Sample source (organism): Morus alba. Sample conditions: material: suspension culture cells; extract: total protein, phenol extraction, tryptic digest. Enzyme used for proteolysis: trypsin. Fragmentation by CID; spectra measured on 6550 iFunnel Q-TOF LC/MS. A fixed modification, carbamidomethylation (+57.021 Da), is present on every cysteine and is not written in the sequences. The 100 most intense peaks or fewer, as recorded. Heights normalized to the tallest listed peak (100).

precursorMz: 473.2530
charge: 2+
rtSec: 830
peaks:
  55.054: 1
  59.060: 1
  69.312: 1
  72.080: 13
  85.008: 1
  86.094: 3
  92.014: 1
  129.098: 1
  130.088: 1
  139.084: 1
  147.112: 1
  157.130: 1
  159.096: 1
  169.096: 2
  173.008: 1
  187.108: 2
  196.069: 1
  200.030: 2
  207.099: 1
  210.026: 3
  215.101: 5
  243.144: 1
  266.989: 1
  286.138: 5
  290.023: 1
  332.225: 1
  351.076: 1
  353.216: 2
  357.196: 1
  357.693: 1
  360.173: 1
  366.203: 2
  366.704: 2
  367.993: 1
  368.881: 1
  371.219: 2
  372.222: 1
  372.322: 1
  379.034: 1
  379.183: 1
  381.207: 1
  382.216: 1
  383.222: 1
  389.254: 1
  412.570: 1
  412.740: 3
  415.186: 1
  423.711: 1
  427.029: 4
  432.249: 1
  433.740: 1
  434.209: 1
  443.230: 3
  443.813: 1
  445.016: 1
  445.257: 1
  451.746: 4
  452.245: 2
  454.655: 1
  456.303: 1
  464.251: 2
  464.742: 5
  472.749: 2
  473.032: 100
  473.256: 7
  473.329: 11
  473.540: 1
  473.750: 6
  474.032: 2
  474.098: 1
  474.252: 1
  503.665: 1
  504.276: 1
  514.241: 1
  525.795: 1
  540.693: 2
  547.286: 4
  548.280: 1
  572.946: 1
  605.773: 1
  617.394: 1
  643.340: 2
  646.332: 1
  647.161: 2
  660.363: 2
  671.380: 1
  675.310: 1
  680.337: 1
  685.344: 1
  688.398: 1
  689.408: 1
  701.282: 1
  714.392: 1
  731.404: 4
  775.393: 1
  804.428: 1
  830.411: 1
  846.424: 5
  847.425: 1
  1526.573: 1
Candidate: VDALDK[+43.0058]NK (fairly confident)
Monoisotopic mass: 944.4927 Da | Explained intensity: 24% | Backbone bonds with an ion: 7 of 7 | Protein: Ankyrin repeat domain-containing protein 2 (L484_013768, W9QLS3) | Location: 365-372 | Stretches of unproven order: none
Peaks accounted for: 72.08 is immonium V, 86.09 is immonium L/I, 130.09 is y_1-NH3, 147.11 is y_1, 187.11 is a_2, 215.10 is b_2, 243.14 is y_2-H2O, 286.14 is b_3, 357.20 is y_6-H2O++, 357.69 is y_6-NH3++, 366.20 is y_6++, 366.70 is y_6++ 13C, 381.21 is b_4-H2O, 423.71 is y_7++, 432.25 is y_3, 464.25 is precursor-H2O++, 464.74 is precursor-NH3++, 514.24 is b_5, 547.29 is y_4, 643.34 is y_5-NH3, 660.36 is y_5, 685.34 is b_6, 731.40 is y_6, 846.42 is y_7, 847.43 is y_7 13C